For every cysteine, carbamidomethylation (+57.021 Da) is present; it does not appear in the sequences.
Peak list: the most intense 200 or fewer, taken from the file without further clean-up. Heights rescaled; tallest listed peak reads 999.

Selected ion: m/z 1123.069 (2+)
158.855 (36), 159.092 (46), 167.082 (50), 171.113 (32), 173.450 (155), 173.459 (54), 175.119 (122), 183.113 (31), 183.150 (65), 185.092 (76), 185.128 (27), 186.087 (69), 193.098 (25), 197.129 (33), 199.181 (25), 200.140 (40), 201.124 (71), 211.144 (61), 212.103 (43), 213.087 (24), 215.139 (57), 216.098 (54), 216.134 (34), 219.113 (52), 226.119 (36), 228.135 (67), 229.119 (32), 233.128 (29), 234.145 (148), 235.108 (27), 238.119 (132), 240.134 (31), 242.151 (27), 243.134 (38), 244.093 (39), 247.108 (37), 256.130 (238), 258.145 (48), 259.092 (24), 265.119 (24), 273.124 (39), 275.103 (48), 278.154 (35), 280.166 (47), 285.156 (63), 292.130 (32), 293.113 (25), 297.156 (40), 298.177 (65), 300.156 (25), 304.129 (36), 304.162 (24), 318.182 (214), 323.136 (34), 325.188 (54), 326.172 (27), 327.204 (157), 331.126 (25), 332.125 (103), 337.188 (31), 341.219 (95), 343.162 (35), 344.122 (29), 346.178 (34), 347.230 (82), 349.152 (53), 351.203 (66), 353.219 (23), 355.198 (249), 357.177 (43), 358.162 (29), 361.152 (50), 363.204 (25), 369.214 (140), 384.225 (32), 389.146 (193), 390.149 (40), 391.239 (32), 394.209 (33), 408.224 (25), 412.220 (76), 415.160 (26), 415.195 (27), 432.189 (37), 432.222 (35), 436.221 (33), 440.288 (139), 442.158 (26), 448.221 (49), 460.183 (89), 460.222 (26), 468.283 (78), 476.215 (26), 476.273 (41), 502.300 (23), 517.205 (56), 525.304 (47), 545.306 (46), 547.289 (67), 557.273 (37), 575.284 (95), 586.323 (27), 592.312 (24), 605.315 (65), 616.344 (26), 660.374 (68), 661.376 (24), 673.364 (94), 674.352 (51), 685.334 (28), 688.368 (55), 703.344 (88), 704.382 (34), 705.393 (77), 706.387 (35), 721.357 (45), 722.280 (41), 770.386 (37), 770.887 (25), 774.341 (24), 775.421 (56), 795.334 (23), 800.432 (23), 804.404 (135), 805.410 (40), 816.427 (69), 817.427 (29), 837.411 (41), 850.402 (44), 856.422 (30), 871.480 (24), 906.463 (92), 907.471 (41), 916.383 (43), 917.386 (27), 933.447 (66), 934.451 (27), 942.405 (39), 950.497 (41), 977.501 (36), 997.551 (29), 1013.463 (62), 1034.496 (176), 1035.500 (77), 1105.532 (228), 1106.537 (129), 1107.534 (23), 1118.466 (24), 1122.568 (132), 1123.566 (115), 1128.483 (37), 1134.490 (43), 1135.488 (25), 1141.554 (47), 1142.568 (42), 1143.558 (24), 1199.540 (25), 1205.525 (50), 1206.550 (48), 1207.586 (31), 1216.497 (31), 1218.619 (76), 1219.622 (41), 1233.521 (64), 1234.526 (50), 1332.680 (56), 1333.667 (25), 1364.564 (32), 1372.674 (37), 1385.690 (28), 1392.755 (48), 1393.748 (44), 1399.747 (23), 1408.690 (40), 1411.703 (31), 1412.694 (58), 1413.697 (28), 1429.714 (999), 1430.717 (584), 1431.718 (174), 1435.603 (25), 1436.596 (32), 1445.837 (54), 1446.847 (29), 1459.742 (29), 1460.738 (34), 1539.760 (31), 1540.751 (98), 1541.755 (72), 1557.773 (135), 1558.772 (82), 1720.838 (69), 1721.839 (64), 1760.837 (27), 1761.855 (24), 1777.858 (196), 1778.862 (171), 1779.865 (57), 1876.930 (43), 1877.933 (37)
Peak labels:
ion	m/z
y1 +R	175.119
y2 +E	304.162
y3 +Q	432.222
y4 +L	545.306
y5 +A	616.344
y6 +G	673.364
y7 +M	804.404
y8 +E	933.447
y9 +T	1034.496
y10 +A	1105.532
y11 +L	1218.619
y13 +PN	1429.714
y14 +Q	1557.773
y15 +Y	1720.838
y16 +G	1777.858
y17 +V	1876.930
b2 +IP	211.144
b3 +S	298.177
b4 +A	369.214
b5 +V	468.283
b6 +G	525.304
b7 +Y	688.368
b8 +Q	816.427
y3-NH3	415.195
y13-H2O	1411.703
y13-NH3	1412.694
y14-H2O	1539.760
y14-NH3	1540.751
y14-H2O²⁺	770.386
y16-NH3	1760.837
b3-H2O	280.166
b4-H2O	351.203
a2	183.150
a4	341.219
a5	440.288
a7	660.374
internal AVG	228.135
internal PSA-H2O	238.119
internal SAV-H2O	240.134
internal GAL	242.151
internal PSA	256.130
internal SAV	258.145
internal PNL	325.188
internal GYQ	349.152
internal PSAV	355.198
internal EMGA	389.146
internal PSAVG	412.220
internal VGYQ	448.221
internal PSAVGY	575.284
internal EMGA iso1	390.149
a7 iso1	661.376
y14-H2O²⁺ iso1	770.887
y7 iso1	805.410
b8 iso1	817.427
y8 iso1	934.451
y9 iso1	1035.500
y10 iso1	1106.537
y10 iso2	1107.534
y11 iso1	1219.622
y13-NH3 iso1	1413.697
y13 iso1	1430.717
y13 iso2	1431.718
y14-NH3 iso1	1541.755
y14 iso1	1558.772
y15 iso1	1721.839
y16-NH3 iso1	1761.855
y16 iso1	1778.862
y16 iso2	1779.865
y17 iso1	1877.933
Peptide matches:
1) IPSAVGYQPNLATEMGALQER	0.99
Matched intensity: 54%
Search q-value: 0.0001
Protein: ATP synthase subunit beta (atpD, Q8RGE2)
Residues: 262-282
Precursor neutral mass: 2244.123 Da
Residues the ladder does not order: I1-P2, P9-N10

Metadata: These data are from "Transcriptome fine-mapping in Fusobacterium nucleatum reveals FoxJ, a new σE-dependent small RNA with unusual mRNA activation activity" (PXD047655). Sample organism: Fusobacterium nucleatum subsp. nucleatum ATCC 23726. Sample conditions: strain: ATCC 23726; material: cells; genome: NZ_CP028109.1. Peptides were produced with trypsin as the protease. Precursors were fragmented using HCD; instrument: Orbitrap Fusion.